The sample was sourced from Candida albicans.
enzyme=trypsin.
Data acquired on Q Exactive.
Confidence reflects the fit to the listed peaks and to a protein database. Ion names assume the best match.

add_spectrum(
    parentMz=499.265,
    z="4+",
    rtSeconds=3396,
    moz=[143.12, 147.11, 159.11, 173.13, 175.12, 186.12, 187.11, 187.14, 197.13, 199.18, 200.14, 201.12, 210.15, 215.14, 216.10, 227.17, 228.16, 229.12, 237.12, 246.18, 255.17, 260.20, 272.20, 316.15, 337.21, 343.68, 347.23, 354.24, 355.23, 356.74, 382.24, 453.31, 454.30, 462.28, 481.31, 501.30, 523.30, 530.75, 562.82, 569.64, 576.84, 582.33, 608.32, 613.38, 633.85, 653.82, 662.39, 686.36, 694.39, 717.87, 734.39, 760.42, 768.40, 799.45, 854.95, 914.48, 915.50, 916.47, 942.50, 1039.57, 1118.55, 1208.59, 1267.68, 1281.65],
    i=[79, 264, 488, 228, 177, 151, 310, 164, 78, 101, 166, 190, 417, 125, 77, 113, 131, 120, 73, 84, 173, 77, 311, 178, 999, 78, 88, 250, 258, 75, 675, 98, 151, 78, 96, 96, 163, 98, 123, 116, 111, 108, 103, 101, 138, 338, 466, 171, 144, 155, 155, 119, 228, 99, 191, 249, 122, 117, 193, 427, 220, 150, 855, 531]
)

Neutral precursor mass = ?
The value is 1993.031 Da, the product of (m/z − 1.00728) and 4.

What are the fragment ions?
y_1 +K at 147.11, y_2 +L at 260.20, y_3 +S at 347.23, y_6 +PFA at 662.39, y_7 +H at 799.45, y_8 +D at 914.48, y_10 +GF at 1118.55, y_11 +Y at 1281.65, y_15++ at 854.95, b_2 +VS at 187.11, y_4-NH3++ at 201.12, b_9-H2O at 915.50, b_9-NH3 at 916.47, a_2 at 159.11, SVE internal at 316.15

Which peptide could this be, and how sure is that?
VSVEIGKYGFDHPFASLK, very strong

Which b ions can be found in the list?
b2.

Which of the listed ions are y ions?
y1, y2, y3, y6, y7, y8, y10, y11 and y15.